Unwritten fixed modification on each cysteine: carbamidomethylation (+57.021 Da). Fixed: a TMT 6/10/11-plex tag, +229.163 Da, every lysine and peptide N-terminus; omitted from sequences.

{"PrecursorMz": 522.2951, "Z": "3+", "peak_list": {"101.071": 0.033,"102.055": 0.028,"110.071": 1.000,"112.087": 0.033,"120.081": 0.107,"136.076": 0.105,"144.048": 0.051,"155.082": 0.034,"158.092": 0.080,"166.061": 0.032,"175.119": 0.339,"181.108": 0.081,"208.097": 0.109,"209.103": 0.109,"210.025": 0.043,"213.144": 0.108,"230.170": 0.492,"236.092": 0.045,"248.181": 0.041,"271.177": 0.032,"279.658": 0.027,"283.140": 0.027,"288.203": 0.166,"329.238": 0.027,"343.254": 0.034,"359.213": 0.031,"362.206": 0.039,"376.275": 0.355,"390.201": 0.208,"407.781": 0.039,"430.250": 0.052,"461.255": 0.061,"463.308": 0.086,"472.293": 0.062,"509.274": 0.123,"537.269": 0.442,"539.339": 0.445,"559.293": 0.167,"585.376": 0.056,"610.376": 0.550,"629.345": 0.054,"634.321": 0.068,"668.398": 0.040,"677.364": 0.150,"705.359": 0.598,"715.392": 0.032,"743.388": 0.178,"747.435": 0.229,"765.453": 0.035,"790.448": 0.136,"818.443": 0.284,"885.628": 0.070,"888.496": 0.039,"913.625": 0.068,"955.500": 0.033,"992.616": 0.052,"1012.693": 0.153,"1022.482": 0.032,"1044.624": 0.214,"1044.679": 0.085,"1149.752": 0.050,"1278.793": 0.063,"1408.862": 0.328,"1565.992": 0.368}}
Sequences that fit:
- CFPAIHAYK - 99%
PTMs: only the fixed ones
Precursor error: -0.2 ppm
Intensity explained: 60%
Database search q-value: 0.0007
Protein match: Choline transporter-like protein 2 (SLC44A2, Q8IWA5)
Position in protein: 172-180
Protein's organism: Homo sapiens
Ion assignments:
  110.071 H immonium
  120.081 F immonium
  136.076 Y immonium
  181.108 int(HA-CO)
  209.103 int(HA)
  230.170 intact tag
  362.206 a1
  376.275 y1
  390.201 b1
  509.274 a2
  537.269 b2
  539.339 y2
  610.376 y3
  634.321 b3
  677.364 a4
  705.359 b4
  747.435 y4
  790.448 a5
  818.443 b5
  955.500 b6

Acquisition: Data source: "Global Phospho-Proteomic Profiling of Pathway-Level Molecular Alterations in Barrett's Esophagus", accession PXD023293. Taxonomy: Homo sapiens. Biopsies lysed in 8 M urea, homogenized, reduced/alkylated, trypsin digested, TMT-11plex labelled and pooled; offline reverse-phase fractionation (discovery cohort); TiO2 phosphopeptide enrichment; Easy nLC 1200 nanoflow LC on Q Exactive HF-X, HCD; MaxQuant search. Recorded for this sample: material: esophageal biopsy; multiplexed: Barrett's esophagus, paired adjacent normal and non-Barrett's control biopsies. The protease here was trypsin. The peptides were measured on Q Exactive HF-X. Processing: isotope clusters collapsed and converted to charge 1; other peaks left as measured.